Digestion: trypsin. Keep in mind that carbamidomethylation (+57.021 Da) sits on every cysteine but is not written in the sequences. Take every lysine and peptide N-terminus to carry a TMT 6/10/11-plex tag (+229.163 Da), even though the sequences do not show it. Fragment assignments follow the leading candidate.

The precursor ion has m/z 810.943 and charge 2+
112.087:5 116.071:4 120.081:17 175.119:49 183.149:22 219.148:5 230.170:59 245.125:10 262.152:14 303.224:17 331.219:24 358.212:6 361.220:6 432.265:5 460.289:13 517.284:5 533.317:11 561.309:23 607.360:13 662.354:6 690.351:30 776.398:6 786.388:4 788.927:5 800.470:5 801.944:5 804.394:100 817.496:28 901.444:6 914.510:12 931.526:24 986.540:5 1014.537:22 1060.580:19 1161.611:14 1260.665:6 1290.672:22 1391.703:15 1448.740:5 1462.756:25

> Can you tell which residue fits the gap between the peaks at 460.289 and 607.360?
Gap of 147.071 observed, consistent with residue mass 147.068 for phenylalanine (F).

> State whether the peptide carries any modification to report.
No modification to report.

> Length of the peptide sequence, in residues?
Residues: 12.

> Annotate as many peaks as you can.
y1 175.119 | y2 262.152 | y3 361.220 | y4 460.289 | y5 607.360 | y7 817.496 | y9 1060.580 | y11 1290.672 | b1 331.219 | b2 432.265 | b3 561.309 | b4 690.351 | b5 804.394 | b6 901.444 | b7 1014.537 | b8 1161.611 | b9 1260.665 | y2-NH3 245.125 | y7-NH3 800.470 | y8-NH3 914.510 | b5-H2O 786.388 | a1 303.224 | a3 533.317 | a4 662.354 | a5 776.398 | a7 986.540 | precursor-H2O^2+ 801.944 | internal PIF 358.212 | imm R-NH3 112.087 | imm F 120.081 | intact tag 230.170

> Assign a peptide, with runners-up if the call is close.
TTEENPIFVVSR
ID confidence: firm, 99%

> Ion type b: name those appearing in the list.
b1, b2, b3, b4, b5, b6, b7, b8 and b9.

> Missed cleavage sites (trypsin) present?
It has none.